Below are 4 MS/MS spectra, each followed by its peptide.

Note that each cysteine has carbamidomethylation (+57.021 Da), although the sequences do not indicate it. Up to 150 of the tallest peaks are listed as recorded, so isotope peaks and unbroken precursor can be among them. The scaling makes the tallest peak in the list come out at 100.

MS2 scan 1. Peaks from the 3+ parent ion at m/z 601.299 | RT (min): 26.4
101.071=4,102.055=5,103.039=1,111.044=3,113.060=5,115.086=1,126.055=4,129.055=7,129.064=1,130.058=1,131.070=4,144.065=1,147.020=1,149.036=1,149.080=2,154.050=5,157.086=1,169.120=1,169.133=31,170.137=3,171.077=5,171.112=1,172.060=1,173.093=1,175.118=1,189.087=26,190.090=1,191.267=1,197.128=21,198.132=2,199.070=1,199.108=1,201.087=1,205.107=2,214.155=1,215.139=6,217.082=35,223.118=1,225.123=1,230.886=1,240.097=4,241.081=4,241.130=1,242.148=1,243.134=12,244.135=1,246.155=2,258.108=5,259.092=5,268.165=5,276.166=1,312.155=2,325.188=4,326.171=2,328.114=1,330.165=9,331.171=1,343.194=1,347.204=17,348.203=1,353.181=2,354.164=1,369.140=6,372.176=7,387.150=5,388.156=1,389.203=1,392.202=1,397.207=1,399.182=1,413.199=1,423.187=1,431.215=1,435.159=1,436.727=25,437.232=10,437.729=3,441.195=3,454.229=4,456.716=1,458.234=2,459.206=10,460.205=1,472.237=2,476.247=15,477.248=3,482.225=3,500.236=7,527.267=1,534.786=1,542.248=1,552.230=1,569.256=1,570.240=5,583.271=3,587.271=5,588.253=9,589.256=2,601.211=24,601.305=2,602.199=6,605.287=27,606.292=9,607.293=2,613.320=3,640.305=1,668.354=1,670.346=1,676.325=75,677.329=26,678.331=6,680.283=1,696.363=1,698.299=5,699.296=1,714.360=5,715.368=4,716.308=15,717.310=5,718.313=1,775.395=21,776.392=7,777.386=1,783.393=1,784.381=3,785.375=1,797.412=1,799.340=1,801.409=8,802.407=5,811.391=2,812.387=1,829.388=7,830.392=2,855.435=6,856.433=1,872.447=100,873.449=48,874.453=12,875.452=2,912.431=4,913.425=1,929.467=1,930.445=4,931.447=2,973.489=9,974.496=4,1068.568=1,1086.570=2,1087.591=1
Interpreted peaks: 246.155 (y2); 347.204 (y3); 476.247 (y4); 605.287 (y5); 676.325 (y6); 775.395 (y7); 872.447 (y8); 436.727 (y8(2+)); 973.489 (y9); 1086.570 (y10); 217.082 (b2); 330.165 (b3); 459.206 (b4); 588.253 (b5); 716.308 (b6); 829.388 (b7); 930.445 (b8); 458.234 (y4-H2O); 587.271 (y5-H2O); 1068.568 (y10-H2O); 534.786 (y10-H2O(2+)); 199.070 (b2-H2O); 312.155 (b3-H2O); 441.195 (b4-H2O); 570.240 (b5-H2O); 698.299 (b6-H2O); 811.391 (b7-H2O); 912.431 (b8-H2O); 189.087 (a2); 431.215 (a4); 169.133 (internal PV-CO); 171.112 (internal VA); 173.093 (internal AE-CO); 197.128 (internal PV); 199.108 (internal TP); 201.087 (internal AE); 214.155 (internal QL-CO); 215.139 (internal LT); 225.123 (internal EL-H2O); 240.097 (internal EQ-H2O); 241.081 (internal EE-H2O); 242.148 (internal QL); 243.134 (internal EL); 258.108 (internal EQ); 259.092 (internal EE); 268.165 (internal PVA); 325.188 (internal QLT-H2O); 343.194 (internal QLT); 354.164 (internal ELE-H2O); 369.140 (internal EEQ-H2O); 372.176 (internal ELE); 387.150 (internal EEQ); 397.207 (internal PVAE); 472.237 (internal EQLT); 500.236 (internal LEEQ); 101.071 (Q immonium); 102.055 (E immonium); 170.137 (internal PV-CO iso1); 190.090 (a2 iso1); 198.132 (internal PV iso1); 244.135 (internal EL iso1); 331.171 (b3 iso1); 388.156 (internal EEQ iso1); 437.232 (y8(2+) iso1); 477.248 (y4 iso1); 589.256 (b5 iso1); 606.292 (y5 iso1); 607.293 (y5 iso2); 677.329 (y6 iso1); 678.331 (y6 iso2); 699.296 (b6-H2O iso1); 717.310 (b6 iso1); 718.313 (b6 iso2); 776.392 (y7 iso1); 812.387 (b7-H2O iso1); 830.392 (b7 iso1); 873.449 (y8 iso1); 874.453 (y8 iso2); 875.452 (y8 iso3); 931.447 (b8 iso1); 974.496 (y9 iso1)
Assignment: SELEEQLTPVAEETRA
Estimated confidence: 99%
Alternative assignments: none found
Mods: none; Molecular formula: C75H124N20O31; Explained intensity: 81%

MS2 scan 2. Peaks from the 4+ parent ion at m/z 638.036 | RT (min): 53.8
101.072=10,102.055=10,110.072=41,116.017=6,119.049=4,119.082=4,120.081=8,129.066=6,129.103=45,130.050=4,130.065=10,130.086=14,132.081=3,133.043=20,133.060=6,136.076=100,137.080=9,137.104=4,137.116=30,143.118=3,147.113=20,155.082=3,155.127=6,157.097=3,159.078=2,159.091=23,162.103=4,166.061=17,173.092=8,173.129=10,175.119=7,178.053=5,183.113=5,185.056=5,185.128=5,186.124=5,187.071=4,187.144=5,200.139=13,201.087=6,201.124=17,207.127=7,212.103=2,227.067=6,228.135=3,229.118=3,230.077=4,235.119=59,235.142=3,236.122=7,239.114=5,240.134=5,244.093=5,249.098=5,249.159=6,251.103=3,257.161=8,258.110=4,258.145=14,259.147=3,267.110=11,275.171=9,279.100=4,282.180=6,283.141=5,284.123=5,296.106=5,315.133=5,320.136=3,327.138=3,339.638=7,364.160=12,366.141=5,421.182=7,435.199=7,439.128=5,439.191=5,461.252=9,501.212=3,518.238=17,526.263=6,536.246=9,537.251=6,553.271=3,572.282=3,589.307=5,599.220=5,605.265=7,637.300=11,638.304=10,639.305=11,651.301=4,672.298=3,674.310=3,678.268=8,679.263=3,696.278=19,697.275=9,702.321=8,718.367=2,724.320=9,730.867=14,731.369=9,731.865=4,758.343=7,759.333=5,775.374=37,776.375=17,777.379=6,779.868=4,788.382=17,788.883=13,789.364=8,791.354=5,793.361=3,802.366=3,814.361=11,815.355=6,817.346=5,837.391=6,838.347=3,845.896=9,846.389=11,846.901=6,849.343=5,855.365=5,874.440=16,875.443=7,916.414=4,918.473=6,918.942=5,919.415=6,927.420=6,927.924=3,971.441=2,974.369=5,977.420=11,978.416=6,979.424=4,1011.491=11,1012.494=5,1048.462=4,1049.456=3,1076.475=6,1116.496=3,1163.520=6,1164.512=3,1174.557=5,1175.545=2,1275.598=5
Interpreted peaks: 147.113 (y1); 275.171 (y2); 461.252 (y3); 589.307 (y4); 775.374 (y6); 874.440 (y7); 1011.491 (y8); 1174.557 (y9); 1275.598 (y10); 730.867 (y12(2+)); 788.382 (y13(2+)); 845.896 (y14(2+)); 927.420 (y15(2+)); 235.119 (b2); 364.160 (b3); 435.199 (b4); 536.246 (b5); 696.278 (b6); 974.369 (b8); 838.347 (b14(2+)); 129.103 (y1-H2O); 130.086 (y1-NH3); 257.161 (y2-H2O); 258.145 (y2-NH3); 572.282 (y4-NH3); 758.343 (y6-NH3); 779.868 (y13-NH3(2+)); 837.391 (y14-NH3(2+)); 518.238 (b5-H2O); 678.268 (b6-H2O); 339.638 (b6-H2O(2+)); 207.127 (a2); 155.082 (internal AT-H2O); 157.097 (internal VG); 159.078 (internal GE-CO); 173.092 (internal AT); 186.124 (internal GK); 187.071 (internal GE); 201.087 (internal EA); 239.114 (internal HE-CO); 249.098 (internal HE-H2O); 258.110 (internal EQ); 267.110 (internal HE); 439.128 (internal CYD); 439.191 (internal HEAT); 501.212 (internal GEQW); 101.072 (Q immonium); 102.055 (E immonium); 110.072 (H immonium); 133.043 (C(cam) immonium); 136.076 (Y immonium); 159.091 (W immonium); 137.080 (Y immonium iso1); 236.122 (b2 iso1); 259.147 (y2-NH3 iso1); 537.251 (b5 iso1); 731.369 (y12(2+) iso1); 731.865 (y12(2+) iso2); 776.375 (y6 iso1); 777.379 (y6 iso2); 788.883 (y13(2+) iso1); 875.443 (y7 iso1); 927.924 (y15(2+) iso1); 1012.494 (y8 iso1)
Assignment: PHEATCYDDGKTYHVGEQWQK
Estimated confidence: 99%
Alternative assignments: none found
Mods: only the fixed ones; Molecular formula: C111H157N31O37S; Explained intensity: 60%

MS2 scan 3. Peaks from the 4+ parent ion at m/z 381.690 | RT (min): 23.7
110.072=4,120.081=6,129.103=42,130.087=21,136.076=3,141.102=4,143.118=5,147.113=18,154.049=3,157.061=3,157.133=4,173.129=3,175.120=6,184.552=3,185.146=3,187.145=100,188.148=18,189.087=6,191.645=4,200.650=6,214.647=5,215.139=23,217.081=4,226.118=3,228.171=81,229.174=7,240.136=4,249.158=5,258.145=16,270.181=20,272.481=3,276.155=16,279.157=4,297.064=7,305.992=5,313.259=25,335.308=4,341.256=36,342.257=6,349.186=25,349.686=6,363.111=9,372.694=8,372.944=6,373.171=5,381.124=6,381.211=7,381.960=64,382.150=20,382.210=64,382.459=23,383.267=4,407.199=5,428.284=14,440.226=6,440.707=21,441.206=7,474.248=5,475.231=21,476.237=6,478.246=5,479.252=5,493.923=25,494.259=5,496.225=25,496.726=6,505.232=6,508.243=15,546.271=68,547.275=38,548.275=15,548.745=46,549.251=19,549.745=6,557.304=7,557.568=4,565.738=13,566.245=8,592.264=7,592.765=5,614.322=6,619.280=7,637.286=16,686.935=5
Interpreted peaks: 147.113 (y1); 276.155 (y2); 407.199 (y3); 508.243 (y4); 637.286 (y5); 440.707 (y7(2+)); 505.232 (y8(2+)); 548.745 (y9(2+)); 592.264 (y10(2+)); 258.145 (b5(2+)); 129.103 (y1-H2O); 130.087 (y1-NH3); 619.280 (y5-H2O); 496.225 (y8-H2O(2+)); 373.171 (internal EDK); 441.206 (y7(2+) iso1); 496.726 (y8-H2O(2+) iso1); 549.251 (y9(2+) iso1); 592.765 (y10(2+) iso1)
Assignment: (ac)-GKLSSEDKETMEK
Estimated confidence: 90%
Alternative assignments: none found
Mods: acetylation on the N-terminus; Molecular formula: C62H106N16O26S; Explained intensity: 24%

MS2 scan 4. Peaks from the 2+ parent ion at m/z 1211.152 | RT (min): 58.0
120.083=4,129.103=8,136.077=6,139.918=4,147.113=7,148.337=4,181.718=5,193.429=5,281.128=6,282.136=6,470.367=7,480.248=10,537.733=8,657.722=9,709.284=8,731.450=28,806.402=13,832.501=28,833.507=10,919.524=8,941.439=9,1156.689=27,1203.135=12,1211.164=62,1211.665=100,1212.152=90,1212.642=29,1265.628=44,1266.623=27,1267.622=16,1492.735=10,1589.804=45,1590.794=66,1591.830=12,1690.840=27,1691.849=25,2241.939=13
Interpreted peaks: 147.113 (y1); 480.248 (y4); 941.439 (y8); 1265.628 (y11); 1492.735 (y13); 1589.804 (y14); 1690.840 (y15); 731.450 (b6); 832.501 (b7); 1156.689 (b10); 129.103 (y1-H2O); 120.083 (F immonium); 136.077 (Y immonium); 833.507 (b7 iso1); 1266.623 (y11 iso1); 1267.622 (y11 iso2); 1590.794 (y14 iso1); 1691.849 (y15 iso1)
Assignment: KYILNVTPNLPNLFENAGEFK
Estimated confidence: 90%
Alternative assignments: none found
Mods: none; Molecular formula: C113H173N27O32; Explained intensity: 50%

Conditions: This one is from Homo sapiens. For these spectra the fragmentation method was HCD.